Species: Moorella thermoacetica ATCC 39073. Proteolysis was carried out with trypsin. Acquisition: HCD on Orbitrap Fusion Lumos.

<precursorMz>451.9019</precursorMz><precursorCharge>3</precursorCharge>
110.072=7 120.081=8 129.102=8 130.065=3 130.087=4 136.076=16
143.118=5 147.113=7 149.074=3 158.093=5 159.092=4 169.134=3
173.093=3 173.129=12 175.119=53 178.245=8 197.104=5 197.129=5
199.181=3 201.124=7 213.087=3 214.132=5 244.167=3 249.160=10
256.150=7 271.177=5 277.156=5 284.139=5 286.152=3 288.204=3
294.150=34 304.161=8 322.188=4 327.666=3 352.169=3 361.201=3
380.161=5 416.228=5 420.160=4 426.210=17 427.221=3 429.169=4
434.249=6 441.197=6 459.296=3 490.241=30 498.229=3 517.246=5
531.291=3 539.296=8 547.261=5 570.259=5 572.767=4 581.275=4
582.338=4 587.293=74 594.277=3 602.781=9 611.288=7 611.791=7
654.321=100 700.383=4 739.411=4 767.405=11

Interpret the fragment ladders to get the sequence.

Converting the precursor at m/z 451.9019 (3+) to neutral mass gives 1352.684 Da.

y ions: C-terminus first, starting mass water plus a proton (19.018):
y1 175.119: +156.101 = R
y2 304.161: +129.042 = E
y3 490.241: +186.080 = W
y4 587.293: +97.052 = P
y5 700.383: +113.090 = L/I
From the final y ion to the whole peptide (MH+): 653.31 = a stretch of undetermined residues

b series, read from the N-terminus, starting from a proton (1.007):
b2 214.132: +213.125 = a gap that could be G + R, or N + V
b4 426.210: +212.078 = a gap that could be D + P
b5 539.296: +113.086 = L/I
b6 654.321: +115.025 = D
b7 767.405: +113.084 = L/I

Partial sequence: <213.125><212.078>LDLPWER. Leu and Ile weigh the same, so both are written L.

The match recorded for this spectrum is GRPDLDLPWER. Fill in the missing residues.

GR accounts for the 213.125 gap (calc. 213.123).
PD accounts for the 212.078 gap (calc. 212.080).
The peptide's calculated mass is 1352.684 Da.

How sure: 0.99
Peak identities:
158.093 y1-NH3
159.092 W immonium
175.119 y1
197.104 b2-NH3
213.087 internal-PD
214.132 b2
284.139 internal-PW
286.152 y2-H2O
294.150 y4++
304.161 y2
327.666 b6++
426.210 b4
441.197 internal-PDLD
490.241 y3
539.296 b5
570.259 y4-NH3
587.293 y4
654.321 b6
700.383 y5
739.411 a7
767.405 b7